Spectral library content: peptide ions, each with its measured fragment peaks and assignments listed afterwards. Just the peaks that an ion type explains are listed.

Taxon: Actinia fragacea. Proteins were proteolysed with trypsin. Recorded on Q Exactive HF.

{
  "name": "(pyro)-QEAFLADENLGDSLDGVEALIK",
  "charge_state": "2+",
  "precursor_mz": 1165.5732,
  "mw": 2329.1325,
  "Mz": [459.185,120.081,572.269,1216.636,431.191,573.358,729.446,1114.500,643.305,312.118,147.112,444.316,1044.590,260.196,844.473,1688.834,1443.763,1329.721,1687.834,373.279,130.086,1758.869,1159.615,544.277,1572.804,472.202,957.556,300.154,129.102,430.155,447.221,332.195,429.195,191.117,261.158,1670.814,233.164,758.328,1555.786,359.118,1198.621,314.170,357.175,672.424,245.076,554.259,185.128,1426.741,441.174,555.345,284.122,887.372,1741.848,1096.490,242.185,244.092,1097.480,219.112,1740.852,187.071,316.113],
  "int": [100,73,52,50,44,26,25,23,22,22,19,19,16,16,15,15,14,13,13,11,10,10,10,8,7,6,6,6,6,4,4,4,4,3,3,3,3,3,3,3,3,3,3,3,3,2,2,2,2,2,2,2,2,2,2,2,2,2,1,1,1],
  "annotation": ["b(4)","immonium F","b(5)","y(12)","a(4)","y(5)","y(7)","b(10)","b(6)","b(3)","y(1)","y(4)","y(10)","y(2)","y(8)","y(16) iso1","y(14)","y(13)","y(16)","y(3)","y(1)-NH3","y(17)","y(11)","a(5)","y(15)","int DENL","y(9)","int LAD","y(1)-H2O","int ADEN","int FLAD","int AFL","int LADE","int AF-CO","int FL","y(16)-NH3","int FL-CO","b(7)","y(15)-NH3","int DEN","y(12)-H2O","int EAL","int ENL","y(6)","int DE","b(5)-H2O","int LA","y(14)-NH3","b(4)-H2O","y(5)-H2O","a(3)","b(8)","y(17)-NH3","b(10)-H2O","y(2)-H2O","int EN","b(10)-NH3","int AF","y(17)-H2O","int AD","int ADE"]
}
Posterior probability: 99%

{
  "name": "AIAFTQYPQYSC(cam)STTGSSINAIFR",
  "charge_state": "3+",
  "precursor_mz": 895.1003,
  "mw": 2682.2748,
  "Mz": [964.517,1065.566,256.165,907.497,620.350,185.128,820.464,136.075,1253.645,226.118,795.400,157.133,733.433,1166.615,322.187,944.943,389.181,435.270,175.118,1413.676,120.081,1500.707,632.338,777.390,133.043,230.112,506.307,614.329,1020.516,1663.774,248.069,476.214,504.280,1026.976,403.232,101.071,375.238,486.269,778.381,320.159,935.936,302.149,1047.551,1026.471,251.101,636.238,448.217,1183.571,359.170,191.117,1888.873,249.122,377.180,219.112,723.270,393.175,1236.618,767.404,1017.466,1482.699,946.510,540.241,201.123,198.123,552.242,1483.682],
  "int": [100,56,35,33,30,30,29,28,27,26,26,25,23,22,22,21,18,14,14,13,13,13,12,12,12,11,11,10,9,9,8,8,8,7,7,7,6,6,6,6,6,6,5,5,5,5,5,5,5,5,5,5,5,5,4,4,4,4,4,4,3,3,3,3,3,3],
  "annotation": ["y(9)","y(10)","b(3)","y(8)","y(5)","b(2)","y(7)","immonium Y","y(12)","int PQ","b(7)","a(2)","y(6)","y(11)","y(2)","y(17)²⁺","int QYP","y(3)","y(1)","y(13)","immonium F","y(14)","b(6)","b(7)-H2O","immonium C(cam)","int TQ","y(4)","b(6)-H2O","b(9)","y(15)","int SC(cam)","int PQYS","b(5)","y(18)²⁺ iso1","b(4)","immonium Q","a(4)","b(5)-H2O","b(7)-NH3","int AFT","y(17)-H2O²⁺","int AFT-H2O","y(10)-H2O","y(18)²⁺","int YS","int PQYSC(cam)","int AFTQ","b(10)","int FTQ-H2O","int AF-CO","y(17)","int FT","int FTQ","int AF","int PQYSC(cam)S","int TQY","y(12)-NH3","a(7)","y(18)-H2O²⁺","y(14)-H2O","y(9)-H2O","int FTQY","int SI","int PQ-CO","int YPQY","y(14)-NH3"]
}
Posterior probability: 99%

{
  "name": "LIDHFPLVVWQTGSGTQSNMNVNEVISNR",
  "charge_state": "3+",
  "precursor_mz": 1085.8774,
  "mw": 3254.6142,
  "Mz": [376.192,1034.599,489.276,626.327,831.428,935.530,159.091,1044.538,1376.655,588.344,930.496,1289.622,836.463,1175.579,1220.680,175.118,717.387,120.081,479.259,289.161,598.331,1349.745,1348.738,101.071,1505.713,1504.709,1806.817,1662.779,451.265,310.212,110.071,400.160,414.212,907.532,1027.518,513.244,1359.636],
  "int": [100,69,65,61,59,53,42,41,39,34,27,22,21,21,19,18,18,17,16,16,16,14,14,14,12,11,9,8,8,8,7,7,6,6,6,6,6],
  "annotation": ["y(3)","b(9)","y(4)","b(5)","y(7)","b(8)","immonium W","y(9)","y(12)","y(5)","y(8)","y(11)","b(7)","y(10)","b(10)","y(1)","y(6)","immonium F","b(4)","y(2)","a(5)","b(11) iso1","b(11)","immonium Q","y(13) iso1","y(13)","y(17)","y(15)","a(4)","int PLV","immonium H","int DHF","int VWQ","a(8)","y(9)-NH3","int IDHF","y(12)-NH3"]
}
Posterior probability: 99%

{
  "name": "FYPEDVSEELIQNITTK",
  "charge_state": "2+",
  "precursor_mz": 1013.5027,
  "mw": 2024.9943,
  "Mz": [342.128,1275.674,283.143,858.435,441.196,817.474,349.207,704.390,227.102,136.075,1059.600,576.333,930.558,120.081,1489.769,199.107,1188.643,1715.864,248.160,1374.745,311.138,528.228,849.429,147.112,462.291,657.270,1618.811,687.366,1258.657,940.468,459.207,1257.668,129.102,723.331,751.325,939.967,356.192,469.275,505.190,346.122,390.164,130.086,686.381,243.108,245.076,652.259,634.247,187.107,1698.848,1171.624,1042.583,1041.591,242.149,1600.801,1170.629,1471.756,230.149,302.133,457.239,1096.447,217.081,537.232,344.142],
  "int": [100,76,56,49,47,47,37,37,37,33,27,27,25,24,24,24,22,20,16,16,16,12,11,10,9,9,9,9,7,6,6,6,5,5,5,5,4,4,4,4,4,4,3,3,3,3,3,2,2,2,2,2,2,2,2,2,2,2,2,2,2,2,2],
  "annotation": ["int PED","y(11)","a(2)","y(15)²⁺","int PEDV","y(7)","y(3)","y(6)","int PE","immonium Y","y(9)","y(5)","y(8)","immonium F","y(13)","int PE-CO","y(10)","y(15)","y(2)","y(12)","b(2)","int PEDVS","y(15)-H2O²⁺","y(1)","y(4)","int PEDVSE","y(14)","y(6)-NH3","y(11)-NH3","y(16)²⁺ iso1","int SEEL","y(11)-H2O","y(1)-H2O","a(6)","b(6)","y(16)²⁺","int IQN","int LIQN","int YPED","int SEE","int YPE","y(1)-NH3","y(6)-H2O","int QN","int ED","b(5)","b(5)-H2O","int VS","y(15)-NH3","y(10)-NH3","y(9)-NH3","y(9)-H2O","int IQ","y(14)-H2O","y(10)-H2O","y(13)-H2O","y(2)-H2O","int DVS","int QNIT","b(9)","int SE","b(4)","int EDV"]
}
Posterior probability: 99%

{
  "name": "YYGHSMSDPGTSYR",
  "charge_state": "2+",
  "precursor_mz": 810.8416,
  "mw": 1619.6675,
  "Mz": [680.333,1100.463,110.071,136.075,619.266,941.345,493.219,801.840,1013.434,195.088,521.213,647.778,608.244,175.118,1294.550,882.396,167.092,299.138,610.262],
  "int": [100,25,16,15,14,14,13,12,11,11,9,8,7,7,7,7,6,6,5],
  "annotation": ["y(6)","y(10)","immonium H","immonium Y","y(11)²⁺","b(8)","a(4)","precursor-H2O²⁺","y(9)","int GH","b(4)","y(12)²⁺","b(5)","y(1)","y(12)","y(8)","int GH-CO","a(2)","y(11)-H2O²⁺"]
}
Posterior probability: 99%